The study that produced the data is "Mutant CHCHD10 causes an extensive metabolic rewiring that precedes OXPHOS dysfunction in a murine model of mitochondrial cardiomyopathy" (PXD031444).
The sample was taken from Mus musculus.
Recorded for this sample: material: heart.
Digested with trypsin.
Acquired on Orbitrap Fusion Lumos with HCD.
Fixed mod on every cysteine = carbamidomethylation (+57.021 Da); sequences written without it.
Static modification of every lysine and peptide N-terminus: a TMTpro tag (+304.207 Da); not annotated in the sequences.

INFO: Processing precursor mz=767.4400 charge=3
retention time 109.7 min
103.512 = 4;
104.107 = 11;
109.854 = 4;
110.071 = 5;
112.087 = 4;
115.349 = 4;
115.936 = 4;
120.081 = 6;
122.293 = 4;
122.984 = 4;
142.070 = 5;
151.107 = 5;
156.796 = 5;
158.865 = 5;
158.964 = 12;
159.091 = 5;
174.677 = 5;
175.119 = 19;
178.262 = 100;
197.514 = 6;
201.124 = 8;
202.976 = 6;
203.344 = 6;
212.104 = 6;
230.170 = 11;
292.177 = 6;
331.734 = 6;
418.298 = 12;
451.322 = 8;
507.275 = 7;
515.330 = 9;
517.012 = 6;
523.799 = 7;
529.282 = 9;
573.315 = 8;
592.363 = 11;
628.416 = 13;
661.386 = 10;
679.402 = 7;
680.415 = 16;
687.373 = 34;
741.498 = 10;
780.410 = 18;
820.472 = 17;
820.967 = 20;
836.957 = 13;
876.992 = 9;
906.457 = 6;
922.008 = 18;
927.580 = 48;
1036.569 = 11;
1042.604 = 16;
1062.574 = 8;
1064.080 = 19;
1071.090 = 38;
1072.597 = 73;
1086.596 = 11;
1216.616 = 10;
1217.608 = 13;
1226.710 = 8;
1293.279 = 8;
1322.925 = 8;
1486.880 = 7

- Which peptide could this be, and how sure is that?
  IQDRQEAIDWLLGLAVR
Probability: 99%

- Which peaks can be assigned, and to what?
  immonium R-NH3 at 112.09, immonium W at 159.09, y1 at 175.12, b1 at 418.30, y5 at 515.33, b6-NH3²⁺ at 529.28, b7²⁺ at 573.32, y6 at 628.42, b3 at 661.39, b9²⁺ at 687.37, y7 at 741.50, b10²⁺ at 780.41, y14²⁺ at 820.47, y14²⁺+i at 820.97, b11²⁺ at 836.96, b13²⁺ at 922.01, y8 at 927.58, y9 at 1042.60, y11 at 1226.71

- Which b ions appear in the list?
  b1, b3, b7, b9, b10, b11 and b13.

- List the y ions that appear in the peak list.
  y1, y5, y6, y7, y8, y9, y11 and y14.

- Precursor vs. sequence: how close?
  The mass error is +0.4 ppm, as the calculated m/z is 767.4397.